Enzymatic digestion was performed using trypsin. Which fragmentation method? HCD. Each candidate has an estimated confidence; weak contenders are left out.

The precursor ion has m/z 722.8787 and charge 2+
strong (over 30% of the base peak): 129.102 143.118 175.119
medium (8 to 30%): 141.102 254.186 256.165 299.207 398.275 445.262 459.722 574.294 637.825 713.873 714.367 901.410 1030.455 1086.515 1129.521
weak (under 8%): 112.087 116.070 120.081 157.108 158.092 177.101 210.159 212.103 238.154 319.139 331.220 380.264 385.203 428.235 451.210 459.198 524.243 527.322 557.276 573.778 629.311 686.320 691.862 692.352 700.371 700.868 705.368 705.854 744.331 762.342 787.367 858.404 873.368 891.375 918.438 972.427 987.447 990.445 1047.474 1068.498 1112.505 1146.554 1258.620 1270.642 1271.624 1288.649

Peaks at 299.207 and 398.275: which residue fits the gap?
The distance between the peaks is 99.068, which fits the residue mass of valine (V), 99.068.

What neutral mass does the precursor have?
A neutral mass of 1443.743 Da follows from (m/z − 1.00728) × 2.

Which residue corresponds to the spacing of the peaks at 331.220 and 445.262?
The step is 114.042; asparagine (N) has residue mass 114.043 and matches it.

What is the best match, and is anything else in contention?
#1 (cam)-IKVENTEENRR (90%)

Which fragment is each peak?
112.087 = imm. R-NH3, 143.118 = a1, 157.108 = y1-H2O, 158.092 = y1-NH3, 175.119 = y1, 299.207 = b2, 331.220 = y2, 380.264 = b3-H2O, 398.275 = b3, 428.235 = y3-NH3, 445.262 = y3, 451.210 = y7-NH3^2, 459.722 = y7^2, 524.243 = y8^2, 527.322 = b4, 557.276 = y4-NH3, 573.778 = y9^2, 629.311 = y10-NH3^2, 637.825 = y10^2, 686.320 = y5-NH3, 713.873 = prec-H2O^2, 714.367 = prec-NH3^2, 787.367 = y6-NH3, 901.410 = y7-NH3, 918.438 = y7, 1030.455 = y8-NH3, 1047.474 = y8, 1129.521 = y9-NH3, 1146.554 = y9, 1270.642 = b10

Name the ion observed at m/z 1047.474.
The m/z 1047.474 peak is y8, meaning the last 8 residues (ENTEENRR), charge 1+.

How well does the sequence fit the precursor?
Against the calculated m/z of 722.8788, the error is -0.1 ppm.

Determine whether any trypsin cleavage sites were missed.
2 in total, after K2 and R10.